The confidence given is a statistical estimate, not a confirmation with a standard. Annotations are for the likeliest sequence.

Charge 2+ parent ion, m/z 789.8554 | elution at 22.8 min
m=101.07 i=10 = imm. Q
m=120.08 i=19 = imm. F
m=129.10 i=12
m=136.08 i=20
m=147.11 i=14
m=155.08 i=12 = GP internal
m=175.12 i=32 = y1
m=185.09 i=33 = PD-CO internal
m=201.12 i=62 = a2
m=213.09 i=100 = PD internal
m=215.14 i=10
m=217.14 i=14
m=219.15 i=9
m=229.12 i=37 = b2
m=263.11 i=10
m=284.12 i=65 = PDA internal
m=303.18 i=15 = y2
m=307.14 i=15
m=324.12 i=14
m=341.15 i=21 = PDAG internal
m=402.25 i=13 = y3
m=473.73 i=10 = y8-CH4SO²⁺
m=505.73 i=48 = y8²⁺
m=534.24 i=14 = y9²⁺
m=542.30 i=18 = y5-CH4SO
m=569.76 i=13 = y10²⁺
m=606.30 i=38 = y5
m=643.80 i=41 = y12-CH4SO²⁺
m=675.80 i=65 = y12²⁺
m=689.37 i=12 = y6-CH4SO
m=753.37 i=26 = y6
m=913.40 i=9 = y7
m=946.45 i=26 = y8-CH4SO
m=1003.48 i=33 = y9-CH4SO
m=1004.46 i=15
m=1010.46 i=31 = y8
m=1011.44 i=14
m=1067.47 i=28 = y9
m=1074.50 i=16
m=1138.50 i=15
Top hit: VEPDAGPC[+57.0215]FGM[+15.9949]VQR (prob. 0.99)
Modifications: carbamidomethylation on C8 and oxidation on M11
Precursor error: -0.3 ppm
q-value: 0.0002
Protein: Protein AMBP (AMBP, B5XD04)
Organism: Salmo salar
Precursor neutral mass: 1577.696 Da

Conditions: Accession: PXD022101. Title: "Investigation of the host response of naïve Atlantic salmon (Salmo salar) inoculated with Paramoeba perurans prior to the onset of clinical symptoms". The biological source of the sample is Salmo salar. The sample: material: blood serum. Digestion protease: trypsin. Recorded with HCD fragmentation (instrument: Q Exactive).